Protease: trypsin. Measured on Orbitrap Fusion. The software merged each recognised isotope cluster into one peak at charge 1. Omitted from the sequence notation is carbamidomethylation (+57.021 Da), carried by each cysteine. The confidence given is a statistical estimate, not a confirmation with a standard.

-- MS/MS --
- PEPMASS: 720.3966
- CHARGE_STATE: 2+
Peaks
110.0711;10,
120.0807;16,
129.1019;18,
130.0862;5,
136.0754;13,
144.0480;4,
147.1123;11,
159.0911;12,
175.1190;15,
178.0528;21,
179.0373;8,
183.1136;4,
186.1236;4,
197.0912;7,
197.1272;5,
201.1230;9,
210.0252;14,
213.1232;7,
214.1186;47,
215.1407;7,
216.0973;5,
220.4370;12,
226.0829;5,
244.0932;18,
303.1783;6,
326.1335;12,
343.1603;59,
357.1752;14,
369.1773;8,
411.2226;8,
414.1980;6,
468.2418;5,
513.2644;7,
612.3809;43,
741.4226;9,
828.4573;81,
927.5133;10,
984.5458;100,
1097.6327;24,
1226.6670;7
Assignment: VNELGVSEPLVQR
Confidence: high
Chemical formula: C62H106N18O21
Mass error: +0.5 ppm
Intensity explained: 71%
Cleavages seen: 9 of 12
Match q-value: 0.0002
Measured neutral mass: 1438.779 Da
Fragment annotation:
m/z 175.1190: y1
m/z 186.1236: a2
m/z 197.0912: b2-NH3
m/z 214.1186: b2
m/z 216.0973: internal NE-CO
m/z 226.0829: internal NE-H2O
m/z 244.0932: internal NE
m/z 303.1783: y2
m/z 326.1335: b3-NH3
m/z 343.1603: b3
m/z 357.1752: internal NEL
m/z 414.1980: internal NELG
m/z 513.2644: b5
m/z 612.3809: y5
m/z 741.4226: y6
m/z 828.4573: y7
m/z 927.5133: y8
m/z 984.5458: y9
m/z 1097.6327: y10
m/z 1226.6670: y11